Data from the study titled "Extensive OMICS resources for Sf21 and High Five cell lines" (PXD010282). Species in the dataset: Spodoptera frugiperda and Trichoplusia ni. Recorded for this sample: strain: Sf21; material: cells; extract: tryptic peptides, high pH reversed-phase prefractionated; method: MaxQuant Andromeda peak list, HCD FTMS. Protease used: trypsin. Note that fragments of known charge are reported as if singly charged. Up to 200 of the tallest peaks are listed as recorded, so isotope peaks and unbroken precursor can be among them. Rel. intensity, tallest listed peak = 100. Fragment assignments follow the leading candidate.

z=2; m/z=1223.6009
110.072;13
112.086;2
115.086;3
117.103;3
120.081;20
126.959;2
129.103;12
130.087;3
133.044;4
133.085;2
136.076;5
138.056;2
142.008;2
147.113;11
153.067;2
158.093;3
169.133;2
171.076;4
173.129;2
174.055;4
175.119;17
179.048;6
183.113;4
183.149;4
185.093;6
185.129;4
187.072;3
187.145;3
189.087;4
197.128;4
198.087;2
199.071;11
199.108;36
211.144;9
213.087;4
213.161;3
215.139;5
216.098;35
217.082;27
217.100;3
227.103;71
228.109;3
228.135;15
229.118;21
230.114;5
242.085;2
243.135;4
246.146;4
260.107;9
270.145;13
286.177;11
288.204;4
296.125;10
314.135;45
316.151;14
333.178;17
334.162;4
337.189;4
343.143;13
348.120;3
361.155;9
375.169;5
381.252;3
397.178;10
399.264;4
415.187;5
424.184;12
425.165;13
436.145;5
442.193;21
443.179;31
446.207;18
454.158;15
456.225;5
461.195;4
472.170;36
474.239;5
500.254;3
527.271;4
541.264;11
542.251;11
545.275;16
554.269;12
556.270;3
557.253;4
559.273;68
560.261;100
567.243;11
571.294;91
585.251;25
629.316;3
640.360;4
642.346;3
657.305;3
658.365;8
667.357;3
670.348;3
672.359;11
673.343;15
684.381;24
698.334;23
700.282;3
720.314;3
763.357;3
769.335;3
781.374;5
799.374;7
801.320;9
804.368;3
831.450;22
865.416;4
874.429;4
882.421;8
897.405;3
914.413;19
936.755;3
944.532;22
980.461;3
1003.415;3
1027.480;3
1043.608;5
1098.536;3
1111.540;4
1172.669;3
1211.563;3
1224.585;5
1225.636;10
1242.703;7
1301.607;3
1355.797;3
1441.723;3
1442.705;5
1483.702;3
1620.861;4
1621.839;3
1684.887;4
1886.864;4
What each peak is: {"133.044": "immonium C(cam)", "228.135": "y2-H2O", "229.118": "y2-NH3", "246.146": "y2", "260.107": "b2", "316.151": "y3-NH3", "333.178": "y3", "343.143": "b3-H2O", "361.155": "b3", "456.225": "b4-H2O", "474.239": "b4", "527.271": "b5-H2O", "541.264": "y5-H2O", "542.251": "y5-NH3", "545.275": "b5", "559.273": "y5", "658.365": "b6", "672.359": "y6", "874.429": "b8"}
Peptide matches: {"VC(cam)TLAITDPGDSDIITTLPESQV isolated at M+1": "45%"}